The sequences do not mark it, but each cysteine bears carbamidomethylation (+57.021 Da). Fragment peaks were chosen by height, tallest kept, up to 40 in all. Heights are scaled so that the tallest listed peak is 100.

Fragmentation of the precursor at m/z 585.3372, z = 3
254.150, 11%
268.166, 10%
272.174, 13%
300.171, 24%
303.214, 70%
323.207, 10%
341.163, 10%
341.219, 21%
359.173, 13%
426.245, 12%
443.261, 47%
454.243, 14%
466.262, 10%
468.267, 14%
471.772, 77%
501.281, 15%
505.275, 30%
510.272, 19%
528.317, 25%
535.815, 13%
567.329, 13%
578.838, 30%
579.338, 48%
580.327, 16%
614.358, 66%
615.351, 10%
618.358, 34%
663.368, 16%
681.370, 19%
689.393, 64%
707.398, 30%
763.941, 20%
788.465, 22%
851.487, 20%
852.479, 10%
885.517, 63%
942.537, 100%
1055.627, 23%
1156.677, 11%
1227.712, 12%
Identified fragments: 254.150 (internal GPV), 268.166 (internal IGP), 272.174 (internal LW-CO), 300.171 (internal LW), 303.214 (y2+), 323.207 (b3-H2O+), 341.163 (internal WAT-H2O), 341.219 (b3+), 359.173 (internal WAT), 443.261 (y8++), 471.772 (y9++), 505.275 (y4+), 510.272 (b4-NH3+), 528.317 (y10++), 578.838 (y11++), 579.338 (precursor-H2O+++), 580.327 (b5-H2O+), 614.358 (y12++), 618.358 (y5+), 681.370 (b6-H2O+), 689.393 (y6+), 707.398 (y13++), 763.941 (y14++), 788.465 (y7+), 851.487 (b8-H2O+), 885.517 (y8+), 942.537 (y9+), 1055.627 (y10+), 1156.677 (y11+), 1227.712 (y12+)
Peptide: QVLWATIGPVALSDKR (confidence 0.99)
PTMs: none | Elemental formula: C80H132N22O22 | Intensity explained: 88% | Bonds covered: 12 of 15 | Taxon: Myxococcus xanthus | Precursor neutral mass: 1752.990 Da | Order not shown by the fragments: Q1-V2, S13-D14, K15-R16

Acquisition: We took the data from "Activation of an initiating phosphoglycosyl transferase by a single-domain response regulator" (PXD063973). The sample analysed here came from Myxococcus xanthus DK 1622. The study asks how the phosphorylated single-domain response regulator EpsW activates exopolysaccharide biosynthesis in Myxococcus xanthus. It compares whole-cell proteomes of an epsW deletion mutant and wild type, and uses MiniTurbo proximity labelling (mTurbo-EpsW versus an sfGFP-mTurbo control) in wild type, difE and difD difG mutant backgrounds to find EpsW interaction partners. The proteins had been digested by trypsin. MS instrument: Orbitrap Exploris 480 | fragmentation: HCD.